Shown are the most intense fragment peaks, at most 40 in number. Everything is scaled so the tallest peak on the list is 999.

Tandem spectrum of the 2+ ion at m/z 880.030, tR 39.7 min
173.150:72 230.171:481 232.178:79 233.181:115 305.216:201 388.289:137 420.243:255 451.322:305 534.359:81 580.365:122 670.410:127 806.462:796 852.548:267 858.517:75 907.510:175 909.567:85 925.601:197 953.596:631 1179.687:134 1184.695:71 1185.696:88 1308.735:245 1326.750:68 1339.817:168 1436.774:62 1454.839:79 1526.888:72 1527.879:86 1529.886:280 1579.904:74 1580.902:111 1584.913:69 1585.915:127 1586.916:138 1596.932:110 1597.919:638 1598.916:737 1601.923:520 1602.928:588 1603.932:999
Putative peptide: (+304.21)-DK(+304.21)TPEEK(+304.21) (95%)
Formula: C59[13C]21H134N12[15N]6O24
Matched intensity: 37%
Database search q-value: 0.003
Measured neutral mass: 1758.045 Da
Order not shown by the fragments: P4-E5
Matched peaks:
173.150 72 n/a
230.171 481 n/a
232.178 79 n/a
233.181 115 n/a
305.216 201 cleaved tag
388.289 137 n/a
420.243 255 b1
451.322 305 y1
534.359 81 n/a
580.365 122 y2
670.410 127 y6^2
806.462 796 y4
852.548 267 b2
858.517 75 n/a
907.510 175 y5
909.567 85 n/a
925.601 197 a3
953.596 631 b3
1179.687 134 b5
1184.695 71 n/a
1185.696 88 n/a
1308.735 245 b6
1326.750 68 n/a
1339.817 168 y6
1436.774 62 n/a
1454.839 79 n/a
1526.888 72 n/a
1527.879 86 n/a
1529.886 280 n/a
1579.904 74 n/a
1580.902 111 n/a
1584.913 69 n/a
1585.915 127 n/a
1586.916 138 n/a
1596.932 110 n/a
1597.919 638 n/a
1598.916 737 n/a
1601.923 520 n/a
1602.928 588 n/a
1603.932 999 n/a

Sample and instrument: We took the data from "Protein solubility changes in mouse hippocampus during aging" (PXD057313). Derived from Mus musculus. Sample details: run type: fraction series; material: hippocampus; fraction: 40. Protease: trypsin. Peptides were fragmented with HCD and the spectra were recorded on Orbitrap Exploris 480.